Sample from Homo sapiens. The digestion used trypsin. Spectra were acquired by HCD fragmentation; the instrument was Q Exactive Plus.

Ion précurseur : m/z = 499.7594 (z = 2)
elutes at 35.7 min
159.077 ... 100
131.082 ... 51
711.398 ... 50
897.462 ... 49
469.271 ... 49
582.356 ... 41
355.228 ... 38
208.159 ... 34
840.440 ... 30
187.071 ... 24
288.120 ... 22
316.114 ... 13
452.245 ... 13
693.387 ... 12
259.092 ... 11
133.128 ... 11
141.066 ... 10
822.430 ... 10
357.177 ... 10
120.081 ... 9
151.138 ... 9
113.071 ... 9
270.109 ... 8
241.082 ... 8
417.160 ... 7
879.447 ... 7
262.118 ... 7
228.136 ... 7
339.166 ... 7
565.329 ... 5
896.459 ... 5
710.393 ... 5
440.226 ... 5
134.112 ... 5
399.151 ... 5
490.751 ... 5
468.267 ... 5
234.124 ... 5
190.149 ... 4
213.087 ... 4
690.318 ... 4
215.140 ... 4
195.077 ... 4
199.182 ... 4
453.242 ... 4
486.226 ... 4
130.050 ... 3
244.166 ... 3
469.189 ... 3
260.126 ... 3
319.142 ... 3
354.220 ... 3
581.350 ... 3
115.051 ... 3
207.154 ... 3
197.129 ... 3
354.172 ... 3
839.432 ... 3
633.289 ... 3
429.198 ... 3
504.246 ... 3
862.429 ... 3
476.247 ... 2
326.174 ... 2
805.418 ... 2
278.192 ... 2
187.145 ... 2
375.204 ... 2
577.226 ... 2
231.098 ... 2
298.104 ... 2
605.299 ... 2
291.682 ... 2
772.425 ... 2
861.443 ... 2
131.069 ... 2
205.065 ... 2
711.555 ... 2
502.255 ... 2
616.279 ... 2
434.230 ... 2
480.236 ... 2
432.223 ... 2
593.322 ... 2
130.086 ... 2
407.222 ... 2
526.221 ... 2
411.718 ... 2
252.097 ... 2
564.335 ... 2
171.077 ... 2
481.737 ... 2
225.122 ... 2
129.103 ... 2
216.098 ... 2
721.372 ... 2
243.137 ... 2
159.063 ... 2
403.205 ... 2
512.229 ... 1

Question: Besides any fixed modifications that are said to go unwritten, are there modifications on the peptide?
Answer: The answer is yes: a SILAC label on K9.

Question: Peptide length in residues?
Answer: It has 9 residues.

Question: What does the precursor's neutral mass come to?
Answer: 997.504 Da, found by subtracting 1.00728 from the m/z and multiplying the difference by 2.

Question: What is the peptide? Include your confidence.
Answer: TGEEINFGK(+4.03)
Match confidence: 99%

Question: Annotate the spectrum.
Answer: 120.081 immonium F, 131.082 a2, 133.128 y1-H2O, 134.112 y1-NH3, 141.066 b2-H2O, 151.138 y1, 159.077 b2, 187.071 int. GE, 190.149 y2-H2O, 208.159 y2, 215.140 int. EI-CO, 225.122 int. EI-H2O, 228.136 int. IN, 231.098 int. EE-CO, 234.124 int. NF-CO, 241.082 int. EE-H2O, 243.137 int. EI, 259.092 int. EE, 260.126 a3, 262.118 int. NF, 270.109 b3-H2O, 288.120 b3, 291.682 y5++, 298.104 int. GEE-H2O, 316.114 int. GEE, 319.142 int. NFG, 339.166 int. EIN-H2O, 355.228 y3, 357.177 int. EIN, 375.204 int. INF, 399.151 b4-H2O, 411.718 y7-H2O++, 417.160 b4, 429.198 int. GEEI, 432.223 int. INFG, 440.226 y8-H2O++, 452.245 y4-NH3, 469.271 y4, 490.751 parent-H2O++, 504.246 int. EINF, 565.329 y5-NH3, 582.356 y5, 693.387 y6-H2O, 711.398 y6, 822.430 y7-H2O, 840.440 y7, 879.447 y8-H2O, 897.462 y8